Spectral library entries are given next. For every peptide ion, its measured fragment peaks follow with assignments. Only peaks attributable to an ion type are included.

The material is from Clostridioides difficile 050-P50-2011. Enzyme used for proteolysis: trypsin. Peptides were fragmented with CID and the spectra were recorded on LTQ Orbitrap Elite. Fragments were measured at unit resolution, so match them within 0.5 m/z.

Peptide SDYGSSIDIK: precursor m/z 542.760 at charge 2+
- 203.06 / 82 [b2]
- 260.19 / 80 [y2]
- 366.09 / 205 [b3]
- 375.31 / 96 [y3]
- 405.23 / 67 [b4-H2O]
- 423.24 / 79 [b4]
- 441.82 / 506 [y8²⁺]
- 499.33 / 89 [y9²⁺]
- 533.60 / 1000 [parent-H2O²⁺]
- 575.25 / 94 [y5]
- 662.52 / 82 [y6]
- 692.37 / 70 [b7-H2O]
- 719.38 / 568 [y7]
- 720.47 / 186 [y7 iso1]
- 825.40 / 91 [b8]
- 826.49 / 57 [b8 iso1]
- 882.44 / 475 [y8]
- 883.46 / 197 [y8 iso1]
How sure: confident